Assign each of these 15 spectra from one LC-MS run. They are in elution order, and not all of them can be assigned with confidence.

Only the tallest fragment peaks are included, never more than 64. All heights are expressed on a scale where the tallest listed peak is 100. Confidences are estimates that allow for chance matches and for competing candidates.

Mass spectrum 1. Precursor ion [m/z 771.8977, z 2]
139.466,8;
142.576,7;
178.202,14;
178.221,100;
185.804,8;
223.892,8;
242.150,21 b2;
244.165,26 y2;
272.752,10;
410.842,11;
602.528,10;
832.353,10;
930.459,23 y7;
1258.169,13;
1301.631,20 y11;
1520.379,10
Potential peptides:
#1 LQASNVTNK(+114.04)NDPK - 0.90

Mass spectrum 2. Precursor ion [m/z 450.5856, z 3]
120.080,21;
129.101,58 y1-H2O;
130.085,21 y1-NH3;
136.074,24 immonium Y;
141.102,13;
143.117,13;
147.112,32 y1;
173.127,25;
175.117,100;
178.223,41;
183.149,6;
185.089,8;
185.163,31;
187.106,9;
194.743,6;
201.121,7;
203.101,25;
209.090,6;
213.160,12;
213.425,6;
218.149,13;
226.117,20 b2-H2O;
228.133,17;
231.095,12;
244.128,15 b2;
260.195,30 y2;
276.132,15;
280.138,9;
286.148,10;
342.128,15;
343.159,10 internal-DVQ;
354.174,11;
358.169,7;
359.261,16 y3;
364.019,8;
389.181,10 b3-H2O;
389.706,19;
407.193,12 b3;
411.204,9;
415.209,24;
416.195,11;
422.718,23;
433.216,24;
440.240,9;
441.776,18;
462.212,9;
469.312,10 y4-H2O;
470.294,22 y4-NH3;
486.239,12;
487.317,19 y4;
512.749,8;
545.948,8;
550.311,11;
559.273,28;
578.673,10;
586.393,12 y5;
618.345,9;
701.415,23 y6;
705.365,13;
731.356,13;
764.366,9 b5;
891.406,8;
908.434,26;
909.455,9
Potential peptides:
#1 DKYK(+114.04)DVQVLK - 0.95

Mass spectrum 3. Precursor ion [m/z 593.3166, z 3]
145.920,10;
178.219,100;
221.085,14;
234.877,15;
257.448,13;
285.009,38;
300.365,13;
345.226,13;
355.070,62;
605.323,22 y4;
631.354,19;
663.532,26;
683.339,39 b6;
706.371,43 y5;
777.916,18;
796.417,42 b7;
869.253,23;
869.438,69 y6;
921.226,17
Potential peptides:
#1 DVKPENLLYTSK(+114.04)EK - 0.80
#2 DVKPENLLYTSKEK(+114.04) - 0.10
These differ only in where the modification sits.

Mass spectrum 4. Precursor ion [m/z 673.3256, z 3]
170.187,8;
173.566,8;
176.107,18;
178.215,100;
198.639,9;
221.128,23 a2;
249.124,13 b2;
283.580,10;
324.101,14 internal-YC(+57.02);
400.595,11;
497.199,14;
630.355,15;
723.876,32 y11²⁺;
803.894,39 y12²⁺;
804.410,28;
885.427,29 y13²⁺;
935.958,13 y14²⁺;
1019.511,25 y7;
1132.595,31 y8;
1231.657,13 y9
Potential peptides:
#1 FTYC(+57.02)SQVLGLHC(+57.02)YK(+114.04)K - 0.80
#2 FTYC(+57.02)SQVLGLHC(+57.02)YKK(+114.04) - 0.20
These differ only in where the modification sits.

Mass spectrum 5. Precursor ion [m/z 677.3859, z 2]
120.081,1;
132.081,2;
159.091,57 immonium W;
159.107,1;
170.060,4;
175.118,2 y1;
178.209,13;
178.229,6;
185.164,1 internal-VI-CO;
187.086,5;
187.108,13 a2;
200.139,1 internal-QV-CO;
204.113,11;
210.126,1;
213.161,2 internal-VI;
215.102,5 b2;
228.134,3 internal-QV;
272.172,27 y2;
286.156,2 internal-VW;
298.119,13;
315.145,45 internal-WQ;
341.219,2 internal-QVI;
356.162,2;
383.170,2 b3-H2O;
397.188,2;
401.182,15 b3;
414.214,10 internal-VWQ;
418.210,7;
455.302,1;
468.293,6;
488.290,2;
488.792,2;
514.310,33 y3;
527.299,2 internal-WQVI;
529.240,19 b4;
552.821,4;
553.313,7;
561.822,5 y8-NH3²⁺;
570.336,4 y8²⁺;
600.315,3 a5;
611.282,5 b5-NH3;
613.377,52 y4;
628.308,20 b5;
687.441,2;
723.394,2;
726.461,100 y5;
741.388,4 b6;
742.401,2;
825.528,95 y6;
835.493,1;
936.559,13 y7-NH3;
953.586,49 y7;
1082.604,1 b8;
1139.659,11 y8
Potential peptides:
#1 DVWQVIVK(+114.04)PR - 0.99

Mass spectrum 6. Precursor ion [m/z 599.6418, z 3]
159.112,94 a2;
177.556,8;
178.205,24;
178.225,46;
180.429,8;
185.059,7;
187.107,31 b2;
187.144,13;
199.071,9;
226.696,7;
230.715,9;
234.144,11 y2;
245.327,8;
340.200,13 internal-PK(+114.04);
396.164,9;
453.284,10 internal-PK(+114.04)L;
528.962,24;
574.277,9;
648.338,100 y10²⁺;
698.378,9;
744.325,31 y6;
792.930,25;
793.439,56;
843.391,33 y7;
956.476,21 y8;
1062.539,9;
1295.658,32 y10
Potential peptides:
#1 SVESVPK(+114.04)LVSEYMSK - 0.90

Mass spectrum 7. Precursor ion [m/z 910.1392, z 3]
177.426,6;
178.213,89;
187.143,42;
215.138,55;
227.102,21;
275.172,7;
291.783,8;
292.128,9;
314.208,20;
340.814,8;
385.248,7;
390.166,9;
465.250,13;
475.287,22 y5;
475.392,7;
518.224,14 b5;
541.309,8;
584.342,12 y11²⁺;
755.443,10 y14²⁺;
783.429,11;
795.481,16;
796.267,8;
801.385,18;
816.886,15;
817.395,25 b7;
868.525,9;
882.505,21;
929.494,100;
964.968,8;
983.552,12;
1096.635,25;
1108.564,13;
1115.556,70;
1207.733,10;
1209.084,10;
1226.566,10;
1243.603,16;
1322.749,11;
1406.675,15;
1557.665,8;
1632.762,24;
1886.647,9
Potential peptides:
#1 (+42.01)-MSVTGGK(+114.04)M(+15.99)APSLTQEILSHLGLASK - 0.55

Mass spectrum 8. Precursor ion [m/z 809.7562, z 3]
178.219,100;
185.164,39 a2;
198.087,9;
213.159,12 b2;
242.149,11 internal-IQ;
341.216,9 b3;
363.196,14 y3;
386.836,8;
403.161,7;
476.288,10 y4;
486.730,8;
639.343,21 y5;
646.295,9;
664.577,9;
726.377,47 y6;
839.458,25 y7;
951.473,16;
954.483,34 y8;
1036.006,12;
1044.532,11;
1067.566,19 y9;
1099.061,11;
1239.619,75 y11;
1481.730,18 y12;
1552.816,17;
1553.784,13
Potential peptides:
#1 VIQSVANYAK(+114.04)GDLDISYITSR - 0.99

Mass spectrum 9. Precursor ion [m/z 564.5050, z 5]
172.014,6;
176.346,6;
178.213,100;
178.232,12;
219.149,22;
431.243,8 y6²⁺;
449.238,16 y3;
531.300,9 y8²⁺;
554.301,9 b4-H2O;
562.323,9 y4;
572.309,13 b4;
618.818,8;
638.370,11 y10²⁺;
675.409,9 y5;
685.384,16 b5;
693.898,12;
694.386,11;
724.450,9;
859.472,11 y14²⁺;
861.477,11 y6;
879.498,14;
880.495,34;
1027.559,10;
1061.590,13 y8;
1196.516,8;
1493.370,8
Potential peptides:
#1 K(+114.04)LSELSNSQQSVQTLSLWLIHHR - 0.90

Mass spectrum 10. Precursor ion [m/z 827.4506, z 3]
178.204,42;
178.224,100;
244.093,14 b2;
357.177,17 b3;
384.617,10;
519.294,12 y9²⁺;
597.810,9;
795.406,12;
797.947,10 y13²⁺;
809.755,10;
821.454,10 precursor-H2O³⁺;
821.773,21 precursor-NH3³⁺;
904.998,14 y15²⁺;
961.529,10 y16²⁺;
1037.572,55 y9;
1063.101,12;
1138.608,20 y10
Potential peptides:
#1 QDLTTLDVTK(+114.04)LTPLSHEVISR - 0.90

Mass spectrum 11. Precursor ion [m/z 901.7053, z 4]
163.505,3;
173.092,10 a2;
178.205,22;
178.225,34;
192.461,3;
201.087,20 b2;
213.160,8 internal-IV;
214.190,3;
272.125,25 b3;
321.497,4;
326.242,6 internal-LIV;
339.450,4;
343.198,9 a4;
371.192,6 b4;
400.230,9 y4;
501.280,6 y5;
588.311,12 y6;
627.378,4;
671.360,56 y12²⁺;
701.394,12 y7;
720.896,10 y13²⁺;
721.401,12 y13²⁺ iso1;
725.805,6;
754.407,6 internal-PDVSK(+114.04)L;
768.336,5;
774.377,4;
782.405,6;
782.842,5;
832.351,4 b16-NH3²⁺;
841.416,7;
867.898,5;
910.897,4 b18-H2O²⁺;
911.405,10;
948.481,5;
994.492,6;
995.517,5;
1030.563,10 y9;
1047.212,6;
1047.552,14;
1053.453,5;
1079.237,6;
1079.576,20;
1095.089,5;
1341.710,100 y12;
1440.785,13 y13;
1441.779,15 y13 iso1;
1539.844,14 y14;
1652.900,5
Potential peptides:
#1 AEAVESAQAGDKC(+57.02)DFTGTLIVVPDVSK(+114.04)LSTPGAR - 0.90

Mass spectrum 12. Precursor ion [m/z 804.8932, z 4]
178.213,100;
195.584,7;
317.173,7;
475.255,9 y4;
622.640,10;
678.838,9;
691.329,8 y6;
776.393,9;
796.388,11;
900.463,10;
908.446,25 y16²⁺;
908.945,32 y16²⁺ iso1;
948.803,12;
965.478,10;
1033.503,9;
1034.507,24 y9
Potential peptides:
#1 K(+114.04)MDEYVASLHLPTFDAHLTELTDEQAK - 0.60

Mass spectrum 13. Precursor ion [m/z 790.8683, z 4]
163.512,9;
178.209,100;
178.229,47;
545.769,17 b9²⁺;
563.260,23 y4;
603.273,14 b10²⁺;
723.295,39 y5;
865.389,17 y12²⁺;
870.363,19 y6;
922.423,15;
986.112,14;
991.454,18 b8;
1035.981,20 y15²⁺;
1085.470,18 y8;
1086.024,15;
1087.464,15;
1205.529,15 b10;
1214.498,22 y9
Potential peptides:
#1 VNENKYENVDLLC(+57.02)K(+114.04)LENTFC(+57.02)C(+57.02)QQK - 0.90

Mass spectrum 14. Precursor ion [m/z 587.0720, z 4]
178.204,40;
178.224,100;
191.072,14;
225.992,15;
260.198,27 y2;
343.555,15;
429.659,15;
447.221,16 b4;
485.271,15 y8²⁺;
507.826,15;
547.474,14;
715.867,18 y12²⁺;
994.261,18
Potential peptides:
#1 FGIEIIK(+114.04)WAGFHTIKDDIK - 0.55

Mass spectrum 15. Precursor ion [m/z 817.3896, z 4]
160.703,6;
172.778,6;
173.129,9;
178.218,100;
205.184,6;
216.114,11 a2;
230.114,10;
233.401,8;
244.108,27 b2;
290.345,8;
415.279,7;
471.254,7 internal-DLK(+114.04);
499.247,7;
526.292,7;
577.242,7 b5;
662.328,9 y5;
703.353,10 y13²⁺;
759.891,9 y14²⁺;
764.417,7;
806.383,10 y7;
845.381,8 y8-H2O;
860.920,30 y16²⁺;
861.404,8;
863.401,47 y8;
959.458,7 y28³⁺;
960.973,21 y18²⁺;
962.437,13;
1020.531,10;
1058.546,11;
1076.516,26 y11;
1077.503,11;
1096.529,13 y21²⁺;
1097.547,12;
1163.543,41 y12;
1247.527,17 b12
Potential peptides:
#1 GWFDAEGQALDGVSISDLK(+114.04)SGGVGGSNTNWK - 0.90

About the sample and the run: Source species: Homo sapiens. Sample details: strain: HEK293T; material: cells; genotype: mysterin RING finger mutant (H4014N) overexpression; extract: K-ε-GG ubiquitin remnant peptide enrichment. Digestion protease: trypsin. Instrument: Orbitrap Fusion Lumos (fragmentation by HCD).